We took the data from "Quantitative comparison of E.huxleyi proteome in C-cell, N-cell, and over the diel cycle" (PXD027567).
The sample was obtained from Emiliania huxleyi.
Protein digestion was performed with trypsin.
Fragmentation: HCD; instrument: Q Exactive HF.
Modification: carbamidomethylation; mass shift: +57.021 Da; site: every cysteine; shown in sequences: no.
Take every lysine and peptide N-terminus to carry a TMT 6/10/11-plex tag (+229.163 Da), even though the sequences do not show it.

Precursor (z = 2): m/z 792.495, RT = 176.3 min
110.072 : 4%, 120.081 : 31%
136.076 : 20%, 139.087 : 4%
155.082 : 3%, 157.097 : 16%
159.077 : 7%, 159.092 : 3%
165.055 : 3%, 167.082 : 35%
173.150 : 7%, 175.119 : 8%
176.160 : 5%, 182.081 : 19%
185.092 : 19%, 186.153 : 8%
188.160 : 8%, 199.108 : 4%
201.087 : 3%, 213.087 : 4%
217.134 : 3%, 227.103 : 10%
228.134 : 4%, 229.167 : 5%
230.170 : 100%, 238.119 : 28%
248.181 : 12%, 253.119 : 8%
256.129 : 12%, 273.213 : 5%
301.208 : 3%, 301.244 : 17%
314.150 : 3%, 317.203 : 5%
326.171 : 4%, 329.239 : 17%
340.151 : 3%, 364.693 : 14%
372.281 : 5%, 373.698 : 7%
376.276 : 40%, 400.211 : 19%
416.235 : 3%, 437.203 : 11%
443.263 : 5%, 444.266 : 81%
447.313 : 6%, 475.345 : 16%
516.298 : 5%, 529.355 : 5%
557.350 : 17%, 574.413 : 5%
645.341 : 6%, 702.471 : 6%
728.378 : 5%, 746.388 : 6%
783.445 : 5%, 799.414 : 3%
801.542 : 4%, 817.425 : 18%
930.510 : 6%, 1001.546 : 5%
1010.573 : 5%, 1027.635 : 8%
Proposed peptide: VDLPEVGAVVK
Certainty: confident
PTMs: only the fixed ones | Elemental formula: C67[13C]8H128N14[15N]2O20 | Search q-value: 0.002 | From protein: Glycine cleavage system H protein (EMIHUDRAFT_433753, R1DPK6) | Position in protein: 66-76 | Cleavage: one end was not made by the enzyme | Residues whose order the peaks leave open: P4-E5, G7-A8
Annotated peaks: 228.134 is internal-VGA; 230.170 is cleaved tag; 301.244 is a1; 326.171 is internal-DLP; 329.239 is b1; 376.276 is y1; 444.266 is b2; 475.345 is y2; 529.355 is a3; 557.350 is b3; 574.413 is y3; 702.471 is y5; 783.445 is b5; 801.542 is y6; 1010.573 is b8; 1027.635 is y8